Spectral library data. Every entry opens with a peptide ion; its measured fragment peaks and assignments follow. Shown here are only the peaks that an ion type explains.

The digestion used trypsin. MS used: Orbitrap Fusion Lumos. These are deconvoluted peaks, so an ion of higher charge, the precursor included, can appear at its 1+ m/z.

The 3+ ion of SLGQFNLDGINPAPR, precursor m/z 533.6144
    120.08[9] "imm. F"
    173.13[30] "a2+"
    186.09[7] "int(GQ)"
    200.14[3] "int(NL-CO)"
    201.12[14] "b2+"
    220.63[13] "y4++"
    228.13[4] "int(NL)"
    240.13[3] "b3-H2O+"
    255.15[4] "y2-NH3+"
    258.14[3] "b3+"
    262.12[4] "int(FN)"
    272.17[10] "y2+"
    286.14[3] "int(LDG)"
    299.17[2] "int(LGQ)"
    333.16[2] "int(GQF)"
    343.21[7] "y3+"
    368.19[1] "b4-H2O+"
    386.20[7] "b4+"
    400.18[2] "int(NLDG)"
    440.26[100] "y4+"
    515.26[5] "b5-H2O+"
    537.28[3] "y5-NH3+"
    554.30[81] "y5+"
    629.30[2] "b6-H2O+"
    630.29[5] "b6-NH3+"
    647.31[5] "b6+"
    724.41[15] "y7+"
    760.40[3] "b7+"
    839.44[14] "y8+"
    875.42[3] "b8+"
    914.44[4] "b9-H2O+"
    915.42[9] "b9-NH3+"
    932.45[18] "b9+"
    952.51[3] "y9+"
    1045.53[2] "b10+"
Reliability: 99%